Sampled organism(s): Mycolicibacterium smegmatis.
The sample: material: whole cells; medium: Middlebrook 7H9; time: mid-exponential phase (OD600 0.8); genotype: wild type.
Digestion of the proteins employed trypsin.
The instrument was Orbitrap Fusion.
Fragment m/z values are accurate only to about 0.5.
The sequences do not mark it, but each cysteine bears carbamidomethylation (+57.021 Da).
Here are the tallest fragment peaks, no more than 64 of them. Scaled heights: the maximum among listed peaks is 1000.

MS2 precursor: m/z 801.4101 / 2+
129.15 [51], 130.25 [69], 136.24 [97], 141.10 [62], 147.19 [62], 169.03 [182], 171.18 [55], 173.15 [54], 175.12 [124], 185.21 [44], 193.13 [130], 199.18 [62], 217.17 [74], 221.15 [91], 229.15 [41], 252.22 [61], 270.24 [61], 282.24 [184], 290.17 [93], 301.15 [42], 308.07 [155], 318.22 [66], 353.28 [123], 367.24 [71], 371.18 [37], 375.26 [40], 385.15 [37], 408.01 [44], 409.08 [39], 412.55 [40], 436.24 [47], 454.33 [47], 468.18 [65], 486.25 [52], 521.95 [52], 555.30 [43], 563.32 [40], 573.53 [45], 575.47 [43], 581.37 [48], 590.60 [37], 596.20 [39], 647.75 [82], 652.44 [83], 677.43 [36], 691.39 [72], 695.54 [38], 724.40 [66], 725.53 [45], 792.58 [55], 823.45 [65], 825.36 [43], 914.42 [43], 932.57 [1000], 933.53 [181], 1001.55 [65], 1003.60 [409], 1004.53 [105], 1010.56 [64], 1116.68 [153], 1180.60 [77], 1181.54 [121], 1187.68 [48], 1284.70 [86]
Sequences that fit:
1. TDTPALAPSANTSLSR, 0.99
Calculated mass: 1600.8057 Da; Backbone bonds with an ion: 10 of 15; From protein: Peptide chain release factor 3 (prfC, I7F834); Taxon: Mycolicibacterium smegmatis; Order not fixed by the main ion series: T1-D2, P8-A10, T12-S13, L14-S15
What each peak is: y1 at 175.12, y3 at 375.26, y5 at 563.32, y6 at 677.43, y9 at 932.57, y10 at 1003.60, y11 at 1116.68, y12 at 1187.68, y13 at 1284.70, b2 at 217.17, b3 at 318.22, b5 at 486.25, b2-H2O at 199.18, b6-H2O at 581.37, b7-H2O at 652.44, a3 at 290.17, parent-H2O 2+ at 792.58, y9 isotope at 933.53, y10 isotope at 1004.53